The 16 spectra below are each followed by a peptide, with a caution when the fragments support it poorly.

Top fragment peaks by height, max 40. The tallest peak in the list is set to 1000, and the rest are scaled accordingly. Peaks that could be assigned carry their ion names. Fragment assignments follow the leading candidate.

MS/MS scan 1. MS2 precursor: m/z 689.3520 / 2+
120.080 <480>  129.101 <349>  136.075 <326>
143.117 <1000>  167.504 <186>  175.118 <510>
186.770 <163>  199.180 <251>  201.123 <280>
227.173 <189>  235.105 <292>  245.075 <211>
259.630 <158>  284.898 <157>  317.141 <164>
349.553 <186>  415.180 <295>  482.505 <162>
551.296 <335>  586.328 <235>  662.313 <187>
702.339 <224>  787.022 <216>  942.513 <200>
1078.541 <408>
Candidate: none found

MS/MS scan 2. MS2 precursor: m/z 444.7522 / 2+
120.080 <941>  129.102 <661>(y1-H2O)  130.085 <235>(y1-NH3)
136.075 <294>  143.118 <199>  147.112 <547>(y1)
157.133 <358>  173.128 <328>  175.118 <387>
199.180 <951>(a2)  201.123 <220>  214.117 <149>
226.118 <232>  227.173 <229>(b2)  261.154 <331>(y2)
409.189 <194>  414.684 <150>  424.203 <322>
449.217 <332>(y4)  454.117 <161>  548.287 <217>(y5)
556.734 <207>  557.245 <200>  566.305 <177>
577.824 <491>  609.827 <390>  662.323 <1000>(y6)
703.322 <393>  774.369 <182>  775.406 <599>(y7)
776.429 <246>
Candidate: ILNVGMNK, 95%

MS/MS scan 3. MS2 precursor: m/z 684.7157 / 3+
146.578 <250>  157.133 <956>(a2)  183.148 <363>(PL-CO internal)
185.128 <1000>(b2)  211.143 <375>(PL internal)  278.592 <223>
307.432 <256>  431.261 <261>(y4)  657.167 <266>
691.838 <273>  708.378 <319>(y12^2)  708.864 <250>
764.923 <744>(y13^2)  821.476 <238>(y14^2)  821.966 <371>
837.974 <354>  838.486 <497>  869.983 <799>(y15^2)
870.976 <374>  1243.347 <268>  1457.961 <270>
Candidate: ALEPLIWRPDAM[+15.9949]VLGNLK, 90%

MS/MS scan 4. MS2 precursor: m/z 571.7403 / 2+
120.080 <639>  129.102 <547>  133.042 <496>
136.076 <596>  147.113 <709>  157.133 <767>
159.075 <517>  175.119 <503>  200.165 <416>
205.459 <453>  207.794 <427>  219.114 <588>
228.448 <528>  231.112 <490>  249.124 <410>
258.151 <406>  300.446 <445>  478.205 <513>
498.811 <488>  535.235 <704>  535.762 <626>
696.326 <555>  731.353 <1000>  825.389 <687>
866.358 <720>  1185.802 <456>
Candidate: not identified

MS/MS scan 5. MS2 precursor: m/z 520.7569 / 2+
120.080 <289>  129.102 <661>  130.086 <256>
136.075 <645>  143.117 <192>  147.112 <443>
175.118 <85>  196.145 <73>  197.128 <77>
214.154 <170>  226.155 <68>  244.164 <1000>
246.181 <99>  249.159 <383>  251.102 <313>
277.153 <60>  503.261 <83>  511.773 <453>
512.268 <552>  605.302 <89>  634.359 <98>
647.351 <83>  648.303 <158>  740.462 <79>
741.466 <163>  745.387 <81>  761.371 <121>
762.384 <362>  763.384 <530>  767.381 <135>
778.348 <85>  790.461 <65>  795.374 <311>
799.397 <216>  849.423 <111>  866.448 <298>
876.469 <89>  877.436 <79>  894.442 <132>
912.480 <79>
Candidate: no confident match

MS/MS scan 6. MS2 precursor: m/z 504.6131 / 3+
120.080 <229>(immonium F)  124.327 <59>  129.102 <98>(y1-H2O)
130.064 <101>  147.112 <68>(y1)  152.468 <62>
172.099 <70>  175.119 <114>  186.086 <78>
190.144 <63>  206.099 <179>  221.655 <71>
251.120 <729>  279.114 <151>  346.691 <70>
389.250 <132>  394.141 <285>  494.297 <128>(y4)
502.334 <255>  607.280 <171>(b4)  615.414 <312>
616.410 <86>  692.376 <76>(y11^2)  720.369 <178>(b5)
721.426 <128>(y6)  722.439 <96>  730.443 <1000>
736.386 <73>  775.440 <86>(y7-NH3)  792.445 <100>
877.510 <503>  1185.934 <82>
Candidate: KYEWLANLTFVK, 95%

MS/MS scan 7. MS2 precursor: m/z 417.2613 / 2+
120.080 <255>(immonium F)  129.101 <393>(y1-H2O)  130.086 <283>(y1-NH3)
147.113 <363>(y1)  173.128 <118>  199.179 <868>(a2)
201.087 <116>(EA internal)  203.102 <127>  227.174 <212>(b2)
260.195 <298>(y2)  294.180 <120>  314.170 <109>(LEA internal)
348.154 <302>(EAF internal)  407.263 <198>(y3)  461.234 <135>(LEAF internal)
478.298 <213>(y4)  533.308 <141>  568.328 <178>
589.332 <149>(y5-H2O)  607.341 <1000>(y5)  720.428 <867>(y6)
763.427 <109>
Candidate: ILEAFIK, 98%

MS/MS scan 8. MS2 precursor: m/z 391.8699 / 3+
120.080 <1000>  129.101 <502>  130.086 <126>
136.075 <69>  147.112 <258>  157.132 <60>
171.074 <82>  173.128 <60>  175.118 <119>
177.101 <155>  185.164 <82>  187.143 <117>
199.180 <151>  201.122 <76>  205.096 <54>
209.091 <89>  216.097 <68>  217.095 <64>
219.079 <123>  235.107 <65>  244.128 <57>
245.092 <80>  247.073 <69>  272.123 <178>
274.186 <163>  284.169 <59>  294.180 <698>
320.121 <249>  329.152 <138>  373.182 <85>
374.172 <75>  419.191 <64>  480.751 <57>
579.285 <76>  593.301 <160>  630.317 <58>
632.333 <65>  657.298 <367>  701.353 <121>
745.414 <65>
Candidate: none found

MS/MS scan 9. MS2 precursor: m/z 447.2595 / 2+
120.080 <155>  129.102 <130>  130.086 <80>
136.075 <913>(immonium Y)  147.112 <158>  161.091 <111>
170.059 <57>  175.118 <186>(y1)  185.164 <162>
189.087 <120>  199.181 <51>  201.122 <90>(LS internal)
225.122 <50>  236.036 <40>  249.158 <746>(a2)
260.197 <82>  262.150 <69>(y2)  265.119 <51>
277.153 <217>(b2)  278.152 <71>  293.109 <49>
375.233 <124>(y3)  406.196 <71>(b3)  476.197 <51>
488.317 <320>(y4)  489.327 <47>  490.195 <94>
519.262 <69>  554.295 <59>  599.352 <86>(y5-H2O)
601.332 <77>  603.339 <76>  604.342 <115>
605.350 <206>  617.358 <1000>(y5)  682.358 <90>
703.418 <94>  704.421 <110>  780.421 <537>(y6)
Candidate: LYELLSR, 98%

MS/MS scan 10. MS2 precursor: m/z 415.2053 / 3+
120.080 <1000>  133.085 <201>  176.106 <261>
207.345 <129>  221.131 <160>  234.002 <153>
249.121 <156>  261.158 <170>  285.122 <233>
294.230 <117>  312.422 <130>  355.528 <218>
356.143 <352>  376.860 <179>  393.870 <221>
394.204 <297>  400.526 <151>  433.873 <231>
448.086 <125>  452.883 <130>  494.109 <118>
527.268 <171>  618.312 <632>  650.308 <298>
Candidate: not identified

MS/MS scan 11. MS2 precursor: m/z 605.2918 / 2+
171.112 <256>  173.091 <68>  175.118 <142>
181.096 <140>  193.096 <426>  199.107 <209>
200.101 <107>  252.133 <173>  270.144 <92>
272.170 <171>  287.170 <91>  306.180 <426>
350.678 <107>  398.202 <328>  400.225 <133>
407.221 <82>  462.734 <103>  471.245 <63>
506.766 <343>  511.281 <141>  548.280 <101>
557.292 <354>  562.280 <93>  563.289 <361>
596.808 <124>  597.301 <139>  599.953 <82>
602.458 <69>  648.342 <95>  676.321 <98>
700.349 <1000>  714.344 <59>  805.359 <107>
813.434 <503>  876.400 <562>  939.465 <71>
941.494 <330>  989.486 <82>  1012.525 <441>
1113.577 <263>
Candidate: unknown

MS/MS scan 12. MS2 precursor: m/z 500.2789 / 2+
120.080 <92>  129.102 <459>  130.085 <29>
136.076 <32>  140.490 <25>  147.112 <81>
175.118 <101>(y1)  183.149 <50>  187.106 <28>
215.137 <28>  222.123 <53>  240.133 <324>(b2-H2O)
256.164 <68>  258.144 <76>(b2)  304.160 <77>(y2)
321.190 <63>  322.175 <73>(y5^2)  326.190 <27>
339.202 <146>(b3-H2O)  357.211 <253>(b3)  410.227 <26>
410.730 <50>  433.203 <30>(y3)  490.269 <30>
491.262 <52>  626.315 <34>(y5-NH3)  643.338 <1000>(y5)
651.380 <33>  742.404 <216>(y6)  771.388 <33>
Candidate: EKVPLEER, 90%

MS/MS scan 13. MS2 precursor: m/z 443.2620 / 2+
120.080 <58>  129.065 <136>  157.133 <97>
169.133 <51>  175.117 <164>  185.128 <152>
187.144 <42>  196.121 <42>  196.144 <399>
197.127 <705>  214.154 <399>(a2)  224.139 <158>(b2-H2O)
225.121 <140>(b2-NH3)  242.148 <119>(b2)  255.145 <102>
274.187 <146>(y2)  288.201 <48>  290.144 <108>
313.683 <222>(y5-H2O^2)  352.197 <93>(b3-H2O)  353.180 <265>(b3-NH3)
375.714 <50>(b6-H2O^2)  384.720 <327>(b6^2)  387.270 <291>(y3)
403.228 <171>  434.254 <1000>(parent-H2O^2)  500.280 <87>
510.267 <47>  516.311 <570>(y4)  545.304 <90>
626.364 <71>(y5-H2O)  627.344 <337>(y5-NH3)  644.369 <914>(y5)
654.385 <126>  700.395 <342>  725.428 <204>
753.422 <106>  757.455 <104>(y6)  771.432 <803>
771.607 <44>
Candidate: QIQELRV, 50% / QLQLIDR, 40%
Another sequence also explains some of the peaks.

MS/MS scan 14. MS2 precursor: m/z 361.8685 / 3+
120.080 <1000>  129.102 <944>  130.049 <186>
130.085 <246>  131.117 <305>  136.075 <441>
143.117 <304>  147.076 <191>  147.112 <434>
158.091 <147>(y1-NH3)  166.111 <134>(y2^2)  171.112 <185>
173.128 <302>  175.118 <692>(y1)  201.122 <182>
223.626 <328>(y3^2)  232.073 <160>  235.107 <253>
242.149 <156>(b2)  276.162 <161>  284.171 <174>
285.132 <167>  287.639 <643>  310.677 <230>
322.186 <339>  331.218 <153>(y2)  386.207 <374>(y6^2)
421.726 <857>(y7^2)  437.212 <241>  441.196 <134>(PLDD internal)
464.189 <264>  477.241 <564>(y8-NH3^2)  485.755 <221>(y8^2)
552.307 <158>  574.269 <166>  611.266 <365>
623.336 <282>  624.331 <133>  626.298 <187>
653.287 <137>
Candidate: LQAPLDDRR, 90%

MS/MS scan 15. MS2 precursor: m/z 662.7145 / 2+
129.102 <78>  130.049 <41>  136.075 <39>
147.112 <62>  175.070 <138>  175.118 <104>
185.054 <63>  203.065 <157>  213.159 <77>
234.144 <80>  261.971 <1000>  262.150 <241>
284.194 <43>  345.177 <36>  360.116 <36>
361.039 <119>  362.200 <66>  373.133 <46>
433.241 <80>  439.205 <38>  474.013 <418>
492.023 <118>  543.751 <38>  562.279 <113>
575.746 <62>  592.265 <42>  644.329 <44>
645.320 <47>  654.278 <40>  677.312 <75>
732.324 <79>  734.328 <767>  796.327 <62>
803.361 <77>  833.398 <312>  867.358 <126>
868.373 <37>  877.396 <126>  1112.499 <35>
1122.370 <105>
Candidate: none found

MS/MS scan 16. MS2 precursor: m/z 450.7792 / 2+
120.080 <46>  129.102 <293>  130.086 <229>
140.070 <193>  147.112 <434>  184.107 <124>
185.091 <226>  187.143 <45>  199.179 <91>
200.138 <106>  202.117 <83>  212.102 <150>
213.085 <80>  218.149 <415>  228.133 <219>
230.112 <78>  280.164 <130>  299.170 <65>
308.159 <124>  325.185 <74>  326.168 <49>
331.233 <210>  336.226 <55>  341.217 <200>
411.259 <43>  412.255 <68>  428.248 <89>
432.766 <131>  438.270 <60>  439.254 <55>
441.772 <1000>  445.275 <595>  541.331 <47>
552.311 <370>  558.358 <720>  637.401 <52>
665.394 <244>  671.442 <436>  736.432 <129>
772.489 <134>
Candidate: no confident match

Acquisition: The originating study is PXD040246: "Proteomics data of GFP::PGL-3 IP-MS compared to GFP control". The biological source of the sample is Caenorhabditis elegans. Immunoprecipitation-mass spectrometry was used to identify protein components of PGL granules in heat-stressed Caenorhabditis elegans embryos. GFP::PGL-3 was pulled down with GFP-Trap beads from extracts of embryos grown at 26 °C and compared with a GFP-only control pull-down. The sample: material: embryos; treatment: heat stress (26 °C); extract: GFP-Trap immunoprecipitation. The peptides come from proteins digested with trypsin. Acquisition details: instrument Orbitrap Exploris 480, fragmentation HCD.